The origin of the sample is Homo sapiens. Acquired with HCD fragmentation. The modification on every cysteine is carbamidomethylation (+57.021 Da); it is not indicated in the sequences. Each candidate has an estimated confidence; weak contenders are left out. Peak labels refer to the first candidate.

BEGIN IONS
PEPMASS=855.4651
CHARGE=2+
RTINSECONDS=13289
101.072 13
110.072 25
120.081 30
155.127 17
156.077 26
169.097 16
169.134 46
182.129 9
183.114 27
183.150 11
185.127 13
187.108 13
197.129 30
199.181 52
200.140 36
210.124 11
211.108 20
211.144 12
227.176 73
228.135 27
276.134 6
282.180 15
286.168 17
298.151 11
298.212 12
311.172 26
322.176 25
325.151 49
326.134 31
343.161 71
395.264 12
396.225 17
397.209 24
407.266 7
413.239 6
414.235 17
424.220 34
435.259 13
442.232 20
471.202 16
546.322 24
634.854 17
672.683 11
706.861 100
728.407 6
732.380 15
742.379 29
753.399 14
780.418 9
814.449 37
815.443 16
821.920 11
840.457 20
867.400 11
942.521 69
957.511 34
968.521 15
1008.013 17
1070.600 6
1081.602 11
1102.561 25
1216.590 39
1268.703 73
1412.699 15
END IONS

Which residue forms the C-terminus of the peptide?
H, that is, histidine.

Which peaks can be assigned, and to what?
y1 = 156.08, y3 = 298.15, y7 = 728.41, y10 = 957.51, y11 = 1070.60, y13 = 1268.70, y13^2 = 634.85, b2 = 228.14, b3 = 343.16, b4 = 442.23, b2-H2O = 210.12, b2-NH3 = 211.11, b3-H2O = 325.15, b3-NH3 = 326.13, b4-H2O = 424.22, a1 = 101.07, a2 = 200.14, a4 = 414.24, internal GAF = 276.13, internal ILA = 298.21, internal PTLT = 413.24, imm. H = 110.07, imm. F = 120.08

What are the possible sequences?
1. QVDVPTLTGAFGILAAH | almost certain, 99%